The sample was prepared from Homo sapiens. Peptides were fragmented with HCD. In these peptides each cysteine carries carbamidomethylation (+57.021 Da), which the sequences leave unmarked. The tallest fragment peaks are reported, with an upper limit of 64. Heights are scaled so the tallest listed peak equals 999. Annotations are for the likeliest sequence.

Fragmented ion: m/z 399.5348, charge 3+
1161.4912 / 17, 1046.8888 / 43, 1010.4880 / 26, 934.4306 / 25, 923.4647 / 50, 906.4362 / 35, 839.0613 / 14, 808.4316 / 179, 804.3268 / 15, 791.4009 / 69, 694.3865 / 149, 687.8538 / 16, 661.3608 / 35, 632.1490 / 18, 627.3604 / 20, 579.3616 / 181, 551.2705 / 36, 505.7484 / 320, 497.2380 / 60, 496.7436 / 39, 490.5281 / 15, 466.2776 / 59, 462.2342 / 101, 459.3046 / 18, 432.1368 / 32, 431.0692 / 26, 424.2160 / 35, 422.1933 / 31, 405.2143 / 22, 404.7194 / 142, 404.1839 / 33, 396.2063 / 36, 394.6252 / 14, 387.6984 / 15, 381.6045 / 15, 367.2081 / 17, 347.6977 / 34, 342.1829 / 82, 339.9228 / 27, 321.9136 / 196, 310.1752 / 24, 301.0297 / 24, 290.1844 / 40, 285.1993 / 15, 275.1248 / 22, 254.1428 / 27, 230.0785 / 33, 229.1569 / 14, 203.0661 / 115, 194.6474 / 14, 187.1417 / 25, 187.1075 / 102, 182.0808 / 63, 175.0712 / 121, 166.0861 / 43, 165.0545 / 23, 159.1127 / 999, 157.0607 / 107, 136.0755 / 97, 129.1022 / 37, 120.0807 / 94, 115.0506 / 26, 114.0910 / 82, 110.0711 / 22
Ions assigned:
y1	182.0808
y2	310.1752
y3	466.2776
y4	579.3616
y4(2+)	290.1844
y5	694.3865
y5(2+)	347.6977
y6	808.4316
y6(2+)	404.7194
y7	923.4647
y7(2+)	462.2342
y8	1010.4880
y8(2+)	505.7484
b2	187.1075
y6-NH3	791.4009
y6-NH3(2+)	396.2063
y7-NH3	906.4362
y8-H2O(2+)	496.7436
y8-NH3(2+)	497.2380
a2	159.1127
int SD-CO	175.0712
int SD	203.0661
int DN	230.0785
int SDND	432.1368
immonium Y	136.0755
Top candidate: SVSDNDIRKY
Assignment confidence: 99%
Theoretical neutral mass: 1195.5833 Da
Backbone bonds with an ion: 8 of 9
From protein: Transitional endoplasmic reticulum ATPase (VCP, P55072)
Observed mass: 1195.583 Da
Order not shown by the fragments: S1-V2